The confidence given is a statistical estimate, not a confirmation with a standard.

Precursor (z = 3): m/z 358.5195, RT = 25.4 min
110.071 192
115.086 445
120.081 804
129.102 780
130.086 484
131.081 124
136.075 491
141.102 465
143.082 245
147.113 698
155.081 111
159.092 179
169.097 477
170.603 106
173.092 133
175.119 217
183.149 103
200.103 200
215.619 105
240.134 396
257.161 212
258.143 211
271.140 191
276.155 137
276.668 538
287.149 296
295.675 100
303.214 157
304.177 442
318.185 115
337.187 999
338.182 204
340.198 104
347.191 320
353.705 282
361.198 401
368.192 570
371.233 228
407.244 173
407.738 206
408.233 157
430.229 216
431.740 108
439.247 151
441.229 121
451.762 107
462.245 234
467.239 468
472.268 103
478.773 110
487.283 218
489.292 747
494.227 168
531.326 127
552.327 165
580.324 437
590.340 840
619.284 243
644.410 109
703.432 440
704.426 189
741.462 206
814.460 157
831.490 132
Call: FRYLM(+15.99)AEK - 99%
Elemental formula: C49H76N12O13S | Theoretical neutral mass: 1072.5376 Da | Bonds covered: 6 of 7 | Order taken from the database: F1-R2
Assigned peaks:
120.08 → imm F
129.10 → y1-H2O
130.09 → y1-NH3
136.08 → imm Y
147.11 → y1
258.14 → y2-H2O
276.16 → y2
287.15 → b2-NH3
304.18 → b2
337.19 → parent-CH4SO 3+
347.19 → y3
430.23 → y4-CH4SO
439.25 → a3
467.24 → b3
494.23 → y4
552.33 → a4
580.32 → b4

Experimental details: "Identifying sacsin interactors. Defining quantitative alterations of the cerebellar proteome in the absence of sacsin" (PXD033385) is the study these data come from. The study covers Homo sapiens and Mus musculus. The study asks what sacsin, the protein lost in the neurodegenerative ataxia ARSACS, does in neurons. Endogenous sacsin was immunoprecipitated from SH-SY5Y cells differentiated into neurons, with SACS knockout cells as the negative control, to find its interactors. Label-free proteomics compared cerebella of 5-month-old Sacs knockout and wild-type mice (3 each, each injected twice). Sample details: strain: C57BL/6; material: cerebellum; genotype: Sacs knockout; extract: whole tissue lysate (8 M urea); method: Orbitrap Exploris 480. The proteins were cleaved with trypsin. The technique used to fragment the peptides was HCD.